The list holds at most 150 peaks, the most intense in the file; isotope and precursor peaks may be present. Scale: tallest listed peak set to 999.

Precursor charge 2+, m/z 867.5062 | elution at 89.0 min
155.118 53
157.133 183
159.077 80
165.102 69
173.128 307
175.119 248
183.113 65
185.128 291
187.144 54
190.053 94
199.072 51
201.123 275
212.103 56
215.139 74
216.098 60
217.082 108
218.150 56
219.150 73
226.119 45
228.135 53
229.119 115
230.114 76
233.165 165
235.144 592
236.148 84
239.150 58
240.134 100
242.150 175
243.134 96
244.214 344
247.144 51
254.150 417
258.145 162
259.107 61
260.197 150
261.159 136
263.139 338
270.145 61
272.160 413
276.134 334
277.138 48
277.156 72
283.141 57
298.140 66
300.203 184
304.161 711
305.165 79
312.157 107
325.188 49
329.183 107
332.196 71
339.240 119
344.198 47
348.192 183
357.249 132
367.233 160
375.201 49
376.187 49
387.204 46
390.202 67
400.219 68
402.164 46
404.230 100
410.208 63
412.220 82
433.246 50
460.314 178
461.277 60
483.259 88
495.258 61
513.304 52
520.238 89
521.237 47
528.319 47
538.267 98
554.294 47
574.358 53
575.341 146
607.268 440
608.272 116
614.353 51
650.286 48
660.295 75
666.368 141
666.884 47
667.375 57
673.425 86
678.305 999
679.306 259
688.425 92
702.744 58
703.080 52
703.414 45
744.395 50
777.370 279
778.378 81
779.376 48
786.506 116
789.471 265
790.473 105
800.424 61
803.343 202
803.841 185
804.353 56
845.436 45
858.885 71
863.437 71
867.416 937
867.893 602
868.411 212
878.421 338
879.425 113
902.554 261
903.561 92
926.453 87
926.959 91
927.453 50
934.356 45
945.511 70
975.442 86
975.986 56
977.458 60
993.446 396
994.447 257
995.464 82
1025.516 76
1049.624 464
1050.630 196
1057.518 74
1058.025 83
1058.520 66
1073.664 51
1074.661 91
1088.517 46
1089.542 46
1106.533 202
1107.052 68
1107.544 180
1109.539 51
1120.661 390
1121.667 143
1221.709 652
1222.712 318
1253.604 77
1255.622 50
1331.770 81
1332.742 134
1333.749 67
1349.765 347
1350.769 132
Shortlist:
- LASLQTAFLTLDTVIK (confident, 99%)
Chemical formula: C80H136N18O24
Error: +0.2 ppm
Intensity explained: 27%
Cleavages seen: 12 of 15
Measured neutral mass: 1732.998 Da
Annotation:
157.133 a_2
185.128 b_2
254.150 b_3-H2O
260.197 y_2
272.160 b_3
329.183 internal SLQ
332.196 internal AFL
367.233 b_4-H2O
400.219 internal ASLQ
433.246 internal TAFL
460.314 y_4
513.304 b_5
575.341 y_5
614.353 b_6
688.425 y_6
789.471 y_7
790.473 y_7 iso1
902.554 y_8
903.561 y_8 iso1
1049.624 y_9
1050.630 y_9 iso1
1120.661 y_10
1121.667 y_10 iso1
1221.709 y_11
1222.712 y_11 iso1
1332.742 y_12-NH3
1333.749 y_12-NH3 iso1
1349.765 y_12
1350.769 y_12 iso1

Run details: The sample was obtained from Entamoeba histolytica HM-1:IMSS. Enzymatic digestion was performed using trypsin. Run on Orbitrap Fusion Lumos.